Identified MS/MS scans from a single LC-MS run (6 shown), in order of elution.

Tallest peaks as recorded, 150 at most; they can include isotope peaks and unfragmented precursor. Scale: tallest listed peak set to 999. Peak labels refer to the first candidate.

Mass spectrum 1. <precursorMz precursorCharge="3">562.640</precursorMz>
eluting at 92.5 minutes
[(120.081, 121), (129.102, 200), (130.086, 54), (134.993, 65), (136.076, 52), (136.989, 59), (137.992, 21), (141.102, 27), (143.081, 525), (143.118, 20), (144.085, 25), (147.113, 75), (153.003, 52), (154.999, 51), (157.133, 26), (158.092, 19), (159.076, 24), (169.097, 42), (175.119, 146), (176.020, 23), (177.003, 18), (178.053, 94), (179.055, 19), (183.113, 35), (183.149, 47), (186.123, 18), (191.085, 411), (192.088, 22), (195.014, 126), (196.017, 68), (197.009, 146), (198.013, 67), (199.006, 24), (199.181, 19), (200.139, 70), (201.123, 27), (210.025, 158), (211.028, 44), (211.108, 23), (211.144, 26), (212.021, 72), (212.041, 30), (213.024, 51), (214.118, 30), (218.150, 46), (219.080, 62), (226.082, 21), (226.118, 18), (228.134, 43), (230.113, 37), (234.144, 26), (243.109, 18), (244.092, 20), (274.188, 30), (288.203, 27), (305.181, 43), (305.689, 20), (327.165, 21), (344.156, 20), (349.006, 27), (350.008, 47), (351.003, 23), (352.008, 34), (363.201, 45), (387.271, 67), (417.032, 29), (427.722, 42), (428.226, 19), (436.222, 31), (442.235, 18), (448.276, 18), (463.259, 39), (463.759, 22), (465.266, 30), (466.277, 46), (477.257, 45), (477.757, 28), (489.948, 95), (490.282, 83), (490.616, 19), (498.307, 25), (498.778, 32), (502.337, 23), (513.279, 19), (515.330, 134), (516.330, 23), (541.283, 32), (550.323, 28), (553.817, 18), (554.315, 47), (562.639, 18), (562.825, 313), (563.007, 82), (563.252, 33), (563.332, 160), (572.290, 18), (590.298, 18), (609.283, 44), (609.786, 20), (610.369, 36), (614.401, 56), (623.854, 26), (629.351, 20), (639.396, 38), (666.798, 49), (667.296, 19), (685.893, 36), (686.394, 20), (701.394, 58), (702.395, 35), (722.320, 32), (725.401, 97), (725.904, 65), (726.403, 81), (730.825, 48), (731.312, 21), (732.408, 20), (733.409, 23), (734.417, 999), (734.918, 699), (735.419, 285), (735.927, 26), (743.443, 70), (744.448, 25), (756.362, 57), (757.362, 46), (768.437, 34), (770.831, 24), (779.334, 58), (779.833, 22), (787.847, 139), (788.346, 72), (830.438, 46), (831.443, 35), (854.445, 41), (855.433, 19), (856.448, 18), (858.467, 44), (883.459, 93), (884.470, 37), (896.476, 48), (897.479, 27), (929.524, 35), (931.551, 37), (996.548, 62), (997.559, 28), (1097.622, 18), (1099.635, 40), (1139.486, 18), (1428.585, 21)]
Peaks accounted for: 175.119 is y1 +R; 274.188 is y2 +V; 387.271 is y3 +I; 515.330 is y4 +Q; 614.401 is y5 +V; 743.443 is y6 +E; 858.467 is y7 +D; 629.351 is y10²⁺ +RKD; 685.893 is y11²⁺ +I; 734.417 is y12²⁺ +P; 489.948 is y12³⁺; 219.080 is b2 +SM; 158.092 is y1-NH3; 498.307 is y4-NH3; 191.085 is a2; 562.639 is p³⁺; 610.369 is PIRKD internal; 192.088 is a2+i; 490.282 is y12³⁺+i; 490.616 is y12³⁺+2i; 516.330 is y4+i; 686.394 is y11²⁺+i; 734.918 is y12²⁺+i; 735.419 is y12²⁺+2i; 735.927 is y12²⁺+3i; 744.448 is y6+i
Match: SMPIRKDDEVQIVR
ID confidence: secure, 99%
Molecular formula: C71H124N22O23S
Calculated mass: 1684.8930 Da
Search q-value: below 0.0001
Protein: Large ribosomal subunit protein uL24z (RPL26A, P51414)
Probable co-eluting peptide: NEGRDLAVEGNEIIR (3+), giving 244.092 is b2; 288.203 is y2; 701.394 is y6; 756.362 is b7; 830.438 is y7; 855.433 is b8

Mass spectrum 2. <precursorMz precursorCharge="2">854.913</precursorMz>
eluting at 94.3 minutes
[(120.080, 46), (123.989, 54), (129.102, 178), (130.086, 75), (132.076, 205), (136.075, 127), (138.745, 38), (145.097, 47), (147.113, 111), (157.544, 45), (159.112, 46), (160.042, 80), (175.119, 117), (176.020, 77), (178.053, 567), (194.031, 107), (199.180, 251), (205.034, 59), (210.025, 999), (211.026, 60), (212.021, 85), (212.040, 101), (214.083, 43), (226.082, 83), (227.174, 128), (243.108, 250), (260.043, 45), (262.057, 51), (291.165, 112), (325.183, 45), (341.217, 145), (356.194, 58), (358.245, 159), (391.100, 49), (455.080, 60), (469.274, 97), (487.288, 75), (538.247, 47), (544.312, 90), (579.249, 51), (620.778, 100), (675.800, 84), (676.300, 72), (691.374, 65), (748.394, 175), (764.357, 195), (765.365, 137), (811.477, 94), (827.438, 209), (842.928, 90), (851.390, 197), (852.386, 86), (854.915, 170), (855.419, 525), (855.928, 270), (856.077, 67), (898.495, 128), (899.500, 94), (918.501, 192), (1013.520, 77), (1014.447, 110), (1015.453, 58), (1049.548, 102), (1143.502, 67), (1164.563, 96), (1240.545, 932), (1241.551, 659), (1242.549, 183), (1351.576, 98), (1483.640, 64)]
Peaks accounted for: 175.119 is y1 +R; 764.357 is y6; 851.390 is y7 +S; 1014.447 is y8 +Y; 1143.502 is y9 +E; 1240.545 is y10 +P; 620.778 is y10²⁺; 227.174 is b2 +LI; 341.217 is b3 +N; 469.274 is b4 +Q; 1351.576 is y11-NH3; 675.800 is y11-H2O²⁺; 199.180 is a2; 854.915 is p²⁺; 356.194 is INQ internal; 120.080 is imm F; 136.075 is imm Y; 676.300 is y11-H2O²⁺+i; 765.365 is y6+i; 852.386 is y7+i; 1015.453 is y8+i; 1241.551 is y10+i; 1242.549 is y10+2i
Match: LINQPEYSPEEFSR
ID confidence: secure, 99%
Molecular formula: C76H113N19O26
Calculated mass: 1707.8104 Da
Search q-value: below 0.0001

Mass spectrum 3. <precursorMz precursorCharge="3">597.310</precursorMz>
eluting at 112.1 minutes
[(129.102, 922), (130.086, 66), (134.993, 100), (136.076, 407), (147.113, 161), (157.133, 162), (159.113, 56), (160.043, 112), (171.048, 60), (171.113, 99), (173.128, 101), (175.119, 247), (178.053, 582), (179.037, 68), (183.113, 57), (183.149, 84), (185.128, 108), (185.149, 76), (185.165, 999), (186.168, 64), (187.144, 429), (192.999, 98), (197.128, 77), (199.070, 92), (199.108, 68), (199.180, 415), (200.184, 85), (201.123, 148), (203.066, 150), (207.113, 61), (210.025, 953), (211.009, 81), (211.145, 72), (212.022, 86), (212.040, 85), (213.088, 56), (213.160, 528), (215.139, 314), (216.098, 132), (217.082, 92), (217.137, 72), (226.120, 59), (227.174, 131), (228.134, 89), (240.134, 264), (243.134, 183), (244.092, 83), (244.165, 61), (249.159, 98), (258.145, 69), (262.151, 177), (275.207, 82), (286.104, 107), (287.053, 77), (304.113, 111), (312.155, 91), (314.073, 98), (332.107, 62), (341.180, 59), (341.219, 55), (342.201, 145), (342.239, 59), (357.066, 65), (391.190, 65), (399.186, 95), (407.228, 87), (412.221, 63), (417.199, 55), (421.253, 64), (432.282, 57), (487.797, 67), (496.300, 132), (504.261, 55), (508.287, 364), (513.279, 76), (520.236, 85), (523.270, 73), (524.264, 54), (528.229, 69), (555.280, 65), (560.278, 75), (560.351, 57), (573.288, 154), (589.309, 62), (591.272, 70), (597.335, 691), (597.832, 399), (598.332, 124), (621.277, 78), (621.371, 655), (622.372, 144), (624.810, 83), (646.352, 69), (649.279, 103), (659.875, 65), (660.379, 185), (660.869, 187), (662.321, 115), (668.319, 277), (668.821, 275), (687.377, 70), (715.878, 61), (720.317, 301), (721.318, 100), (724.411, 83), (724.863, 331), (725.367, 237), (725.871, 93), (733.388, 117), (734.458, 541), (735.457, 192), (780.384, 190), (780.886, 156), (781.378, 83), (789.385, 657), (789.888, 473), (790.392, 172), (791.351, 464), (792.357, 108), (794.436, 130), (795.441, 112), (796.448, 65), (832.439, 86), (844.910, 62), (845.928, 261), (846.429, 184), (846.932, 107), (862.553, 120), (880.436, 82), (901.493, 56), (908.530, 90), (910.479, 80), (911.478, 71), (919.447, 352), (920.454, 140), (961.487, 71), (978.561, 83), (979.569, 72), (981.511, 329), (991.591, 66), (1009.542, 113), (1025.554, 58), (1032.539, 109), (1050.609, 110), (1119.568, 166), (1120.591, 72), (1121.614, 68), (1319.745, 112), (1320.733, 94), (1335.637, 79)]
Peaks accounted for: 175.119 is y1 +R; 262.151 is y2 +S; 391.190 is y3 +E; 520.236 is y4 +E; 649.279 is y5 +E; 720.317 is y6 +A; 791.351 is y7 +A; 919.447 is y8 +K; 1032.539 is y9 +L; 1119.568 is y10 +S; 560.278 is y10²⁺; 624.810 is y11²⁺ +E; 1335.637 is y12 +S; 668.319 is y12²⁺; 724.863 is y13²⁺ +L; 789.385 is y14²⁺ +E; 845.928 is y15²⁺ +L; 213.160 is b2 +VL; 342.201 is b3 +E; 780.384 is y14-H2O²⁺; 185.165 is a2; 286.104 is SES-H2O internal; 304.113 is SES internal; 417.199 is LSES internal; 186.168 is a2+i; 668.821 is y12²⁺+i; 721.318 is y6+i; 725.367 is y13²⁺+i; 725.871 is y13²⁺+2i; 780.886 is y14-H2O²⁺+i; 789.888 is y14²⁺+i; 790.392 is y14²⁺+2i; 792.357 is y7+i; 846.429 is y15²⁺+i; 846.932 is y15²⁺+2i; 920.454 is y8+i
Match: VLELSESLKAAEEESR
ID confidence: secure, 99%
Molecular formula: C75H128N20O30
Calculated mass: 1788.9105 Da
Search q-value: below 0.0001

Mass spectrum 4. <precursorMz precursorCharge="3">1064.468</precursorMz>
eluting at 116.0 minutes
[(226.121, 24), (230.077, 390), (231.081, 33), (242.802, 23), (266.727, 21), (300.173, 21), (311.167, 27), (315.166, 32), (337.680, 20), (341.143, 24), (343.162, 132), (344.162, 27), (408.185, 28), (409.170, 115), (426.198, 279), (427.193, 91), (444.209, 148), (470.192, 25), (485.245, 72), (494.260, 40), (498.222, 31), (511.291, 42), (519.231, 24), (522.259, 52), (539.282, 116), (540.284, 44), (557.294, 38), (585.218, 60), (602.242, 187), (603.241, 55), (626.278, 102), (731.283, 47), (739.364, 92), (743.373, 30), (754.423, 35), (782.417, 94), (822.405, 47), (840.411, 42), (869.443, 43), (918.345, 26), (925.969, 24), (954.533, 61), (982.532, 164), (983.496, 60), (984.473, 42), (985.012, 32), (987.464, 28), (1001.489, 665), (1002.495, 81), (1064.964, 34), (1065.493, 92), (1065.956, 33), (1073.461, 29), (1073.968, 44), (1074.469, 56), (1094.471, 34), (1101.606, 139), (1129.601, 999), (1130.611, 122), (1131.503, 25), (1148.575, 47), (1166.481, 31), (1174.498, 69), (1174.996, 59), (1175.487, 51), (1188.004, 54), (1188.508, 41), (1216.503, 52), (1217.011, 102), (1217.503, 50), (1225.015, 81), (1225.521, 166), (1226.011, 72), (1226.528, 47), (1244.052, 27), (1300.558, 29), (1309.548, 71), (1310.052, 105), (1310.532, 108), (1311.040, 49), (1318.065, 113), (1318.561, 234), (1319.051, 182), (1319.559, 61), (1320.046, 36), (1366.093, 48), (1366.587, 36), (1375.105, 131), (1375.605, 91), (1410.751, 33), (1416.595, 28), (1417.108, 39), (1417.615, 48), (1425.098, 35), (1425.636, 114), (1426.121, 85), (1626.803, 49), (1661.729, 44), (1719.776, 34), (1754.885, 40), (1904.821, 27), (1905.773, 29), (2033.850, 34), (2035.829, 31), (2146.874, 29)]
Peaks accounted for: 602.242 is y5; 731.283 is y6 +E; 1073.461 is y19²⁺; 1174.498 is y21²⁺ +SD; 1225.015 is y22²⁺ +T; 1318.065 is y23²⁺ +W; 230.077 is b2 +DN; 343.162 is b3 +L; 444.209 is b4 +T; 557.294 is b5 +L; 743.373 is b6 +W; 585.218 is y5-NH3; 1216.503 is y22-NH3²⁺; 1309.548 is y23-NH3²⁺; 1366.093 is y24-NH3²⁺; 1416.595 is y25-NH3²⁺; 426.198 is b4-H2O; 539.282 is b5-H2O; 315.166 is a3; 341.143 is PQD internal; 470.192 is DEPQ internal; 231.081 is b2+i; 344.162 is b3+i; 540.284 is b5-H2O+i; 603.241 is y5+i; 1073.968 is y19²⁺+i; 1074.469 is y19²⁺+2i; 1174.996 is y21²⁺+i; 1217.011 is y22-NH3²⁺+i; 1217.503 is y22-NH3²⁺+2i; 1225.521 is y22²⁺+i; 1310.052 is y23-NH3²⁺+i; 1318.561 is y23²⁺+i; 1366.587 is y24-NH3²⁺+i; 1417.108 is y25-NH3²⁺+i; 1417.615 is y25-NH3²⁺+2i
Match: DNLTLWTSDLNEEGDERTKGADEPQDEN
ID confidence: probable, 90%
Molecular formula: C130H199N37O57
Calculated mass: 3190.3811 Da
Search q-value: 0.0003

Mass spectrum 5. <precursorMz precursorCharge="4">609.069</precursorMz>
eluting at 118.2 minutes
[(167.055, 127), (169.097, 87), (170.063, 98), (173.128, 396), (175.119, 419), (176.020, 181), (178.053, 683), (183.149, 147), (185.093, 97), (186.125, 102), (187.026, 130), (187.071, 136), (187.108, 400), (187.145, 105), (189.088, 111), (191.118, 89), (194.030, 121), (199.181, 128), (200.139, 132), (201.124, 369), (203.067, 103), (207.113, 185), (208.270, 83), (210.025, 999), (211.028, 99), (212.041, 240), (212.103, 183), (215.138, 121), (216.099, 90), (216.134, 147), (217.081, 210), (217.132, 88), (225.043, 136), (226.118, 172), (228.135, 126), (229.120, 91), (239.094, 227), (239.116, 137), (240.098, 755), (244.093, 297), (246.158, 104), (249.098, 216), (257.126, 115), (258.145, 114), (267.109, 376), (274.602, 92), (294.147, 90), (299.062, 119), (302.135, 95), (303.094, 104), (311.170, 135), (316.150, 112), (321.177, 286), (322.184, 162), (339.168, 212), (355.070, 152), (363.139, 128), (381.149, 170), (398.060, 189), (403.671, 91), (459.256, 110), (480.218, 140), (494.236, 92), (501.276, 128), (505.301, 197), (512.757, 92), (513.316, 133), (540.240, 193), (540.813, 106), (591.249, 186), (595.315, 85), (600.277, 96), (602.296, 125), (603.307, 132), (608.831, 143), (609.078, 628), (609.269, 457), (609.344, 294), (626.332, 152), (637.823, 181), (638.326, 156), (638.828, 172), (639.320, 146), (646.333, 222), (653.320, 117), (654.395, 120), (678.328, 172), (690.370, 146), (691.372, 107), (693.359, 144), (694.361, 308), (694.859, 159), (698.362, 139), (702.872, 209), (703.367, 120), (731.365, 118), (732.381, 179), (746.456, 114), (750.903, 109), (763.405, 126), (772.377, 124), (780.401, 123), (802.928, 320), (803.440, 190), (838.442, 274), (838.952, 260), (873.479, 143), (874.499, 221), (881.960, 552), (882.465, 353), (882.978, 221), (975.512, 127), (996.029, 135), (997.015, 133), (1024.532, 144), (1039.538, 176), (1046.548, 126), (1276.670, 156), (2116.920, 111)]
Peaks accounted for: 321.177 is y3 +SSK; 505.301 is y5 +AI; 603.307 is y11²⁺; 702.872 is y13²⁺ +KA; 802.928 is y15²⁺ +SL; 838.442 is y16²⁺ +A; 881.960 is y17²⁺ +S; 996.029 is y19²⁺ +DL; 1039.538 is y20²⁺ +S; 693.359 is y20³⁺; 257.126 is b2 +QQ; 216.134 is y2-H2O; 694.361 is y13-NH3²⁺; 750.903 is y14-NH3²⁺; 239.116 is b2-H2O; 240.098 is b2-NH3; 339.168 is b3-NH3; 540.240 is b5-H2O; 653.320 is b6-H2O; 302.135 is VSD internal; 316.150 is SDL internal; 694.859 is y13-NH3²⁺+i; 882.465 is y17²⁺+i
Match: QQVSDLSASLKAAEEENKAISSK
ID confidence: probable, 90%
Molecular formula: C101H173N29O40
Calculated mass: 2432.2395 Da
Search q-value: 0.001

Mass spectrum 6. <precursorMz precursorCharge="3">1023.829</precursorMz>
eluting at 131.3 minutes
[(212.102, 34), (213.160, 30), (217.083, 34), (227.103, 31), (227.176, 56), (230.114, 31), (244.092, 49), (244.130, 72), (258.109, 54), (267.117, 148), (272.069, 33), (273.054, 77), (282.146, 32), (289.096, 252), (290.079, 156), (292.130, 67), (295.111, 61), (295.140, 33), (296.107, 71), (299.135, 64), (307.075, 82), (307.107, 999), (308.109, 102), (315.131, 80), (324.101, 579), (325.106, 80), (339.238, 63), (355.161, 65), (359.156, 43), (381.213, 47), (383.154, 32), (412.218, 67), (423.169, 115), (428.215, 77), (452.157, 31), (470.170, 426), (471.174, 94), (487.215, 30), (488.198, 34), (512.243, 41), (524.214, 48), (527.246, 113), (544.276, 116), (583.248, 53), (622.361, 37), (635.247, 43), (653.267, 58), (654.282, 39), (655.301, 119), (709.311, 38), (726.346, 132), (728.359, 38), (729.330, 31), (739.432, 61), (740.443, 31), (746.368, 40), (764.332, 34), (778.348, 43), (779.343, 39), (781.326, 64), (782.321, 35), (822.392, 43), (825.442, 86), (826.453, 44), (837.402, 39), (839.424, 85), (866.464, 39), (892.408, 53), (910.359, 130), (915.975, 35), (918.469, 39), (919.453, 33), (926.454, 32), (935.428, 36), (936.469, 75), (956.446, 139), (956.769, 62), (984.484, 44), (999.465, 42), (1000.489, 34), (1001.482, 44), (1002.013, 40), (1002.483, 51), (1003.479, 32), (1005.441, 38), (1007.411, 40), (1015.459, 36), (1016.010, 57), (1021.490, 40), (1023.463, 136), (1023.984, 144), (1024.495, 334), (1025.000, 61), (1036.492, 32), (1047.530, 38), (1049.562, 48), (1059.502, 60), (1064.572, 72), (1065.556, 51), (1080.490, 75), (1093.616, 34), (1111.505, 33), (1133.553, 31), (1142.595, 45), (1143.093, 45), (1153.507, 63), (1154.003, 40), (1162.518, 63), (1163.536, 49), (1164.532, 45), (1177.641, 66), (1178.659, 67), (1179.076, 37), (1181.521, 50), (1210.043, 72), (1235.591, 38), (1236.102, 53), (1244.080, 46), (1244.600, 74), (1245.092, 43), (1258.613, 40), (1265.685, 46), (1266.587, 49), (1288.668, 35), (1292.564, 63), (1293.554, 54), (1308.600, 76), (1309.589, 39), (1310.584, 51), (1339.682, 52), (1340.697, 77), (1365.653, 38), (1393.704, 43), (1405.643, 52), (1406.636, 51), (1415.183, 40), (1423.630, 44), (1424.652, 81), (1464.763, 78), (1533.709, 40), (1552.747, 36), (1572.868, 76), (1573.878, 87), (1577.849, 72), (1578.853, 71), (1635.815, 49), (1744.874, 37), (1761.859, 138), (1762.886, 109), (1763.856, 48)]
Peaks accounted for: 307.107 is y2 +C(cam)Q; 470.170 is y3 +Y; 583.248 is y4 +I; 654.282 is y5 +A; 1308.600 is y11; 295.111 is b2 +MY; 423.169 is b3 +Q; 524.214 is b4 +T; 653.267 is b5 +E; 781.326 is b6 +Q; 910.359 is b7 +E; 1181.521 is b10 +LGT; 1423.630 is b12 +EI; 1761.859 is b15 +KPI; 289.096 is y2-H2O; 290.079 is y2-NH3; 452.157 is y3-H2O; 936.469 is y16-NH3²⁺; 635.247 is b5-H2O; 1005.441 is b8-H2O; 1292.564 is b11-H2O; 1405.643 is b12-H2O; 1533.709 is b13-H2O; 1744.874 is b15-NH3; 1021.490 is b18-H2O²⁺; 1235.591 is b22-NH3²⁺; 267.117 is a2; 299.135 is PSN internal; 315.131 is DQA internal; 339.238 is IKP internal; 359.156 is QTE internal; 412.218 is IPSN internal; 428.215 is QELG internal; 487.215 is QTEQ internal; 488.198 is TEQE internal; 527.246 is PSNID internal; 655.301 is PSNIDQ internal; 308.109 is y2+i; 471.174 is y3+i; 1236.102 is b22-NH3²⁺+i; 1406.636 is b12-H2O+i
Match: MYQTEQELGTEIKPIPSNIDQAIYC(cam)Q
ID confidence: probable, 90%
Molecular formula: C133H209N33O46S2
Calculated mass: 3068.4471 Da
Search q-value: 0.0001
Protein: DEAD-box ATP-dependent RNA helicase 12 (RH12, Q9M2E0)

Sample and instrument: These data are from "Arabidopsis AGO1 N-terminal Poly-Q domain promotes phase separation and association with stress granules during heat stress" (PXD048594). The material is from Arabidopsis thaliana. Recorded for this sample: material: seedlings, GFP immunoprecipitate. Digestion protease: trypsin. The mass spectrometer was Q Exactive Plus.